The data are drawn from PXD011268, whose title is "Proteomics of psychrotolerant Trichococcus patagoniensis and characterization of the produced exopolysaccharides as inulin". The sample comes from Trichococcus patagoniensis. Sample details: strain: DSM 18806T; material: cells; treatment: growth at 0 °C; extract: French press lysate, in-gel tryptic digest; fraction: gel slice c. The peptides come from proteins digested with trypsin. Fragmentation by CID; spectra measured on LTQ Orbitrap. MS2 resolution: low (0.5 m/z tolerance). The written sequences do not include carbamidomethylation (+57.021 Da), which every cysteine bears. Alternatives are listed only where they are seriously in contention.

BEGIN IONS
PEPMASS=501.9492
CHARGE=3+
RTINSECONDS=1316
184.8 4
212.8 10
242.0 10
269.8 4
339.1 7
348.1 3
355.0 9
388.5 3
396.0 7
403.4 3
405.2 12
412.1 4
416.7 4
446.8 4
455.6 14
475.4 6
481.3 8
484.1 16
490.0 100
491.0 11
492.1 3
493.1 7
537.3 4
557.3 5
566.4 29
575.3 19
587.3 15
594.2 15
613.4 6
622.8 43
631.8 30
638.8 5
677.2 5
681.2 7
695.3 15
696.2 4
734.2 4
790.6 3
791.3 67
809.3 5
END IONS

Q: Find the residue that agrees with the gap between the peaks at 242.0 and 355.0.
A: The match is leucine or isoleucine (L/I): gap 113.0, residue mass 113.1.

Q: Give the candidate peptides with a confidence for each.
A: LKIPAGTQTGTNFR
Probability correct: 99%
Runners-up: none found

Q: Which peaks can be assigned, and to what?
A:
| m/z | ion |
|---|---|
| 242.0 | b2 |
| 348.1 | y6 2+ |
| 355.0 | b3 |
| 405.2 | b8 2+ |
| 412.1 | y7 2+ |
| 455.6 | b9 2+ |
| 484.1 | b10 2+ |
| 537.3 | y4 |
| 566.4 | y11-H2O 2+ |
| 575.3 | y11 2+ |
| 594.2 | y5 |
| 622.8 | y12-H2O 2+ |
| 631.8 | y12 2+ |
| 677.2 | y6-H2O |
| 681.2 | b7 |
| 695.3 | y6 |
| 696.2 | y6 13C |
| 791.3 | b8-H2O |
| 809.3 | b8 |

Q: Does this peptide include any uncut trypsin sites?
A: Missed sites: 1, after K2.

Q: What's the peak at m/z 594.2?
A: The peak at m/z 594.2 belongs to y5, i.e. the last 5 residues (GTNFR), charge 1+.

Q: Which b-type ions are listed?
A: b2, b3, b7, b8, b9 and b10.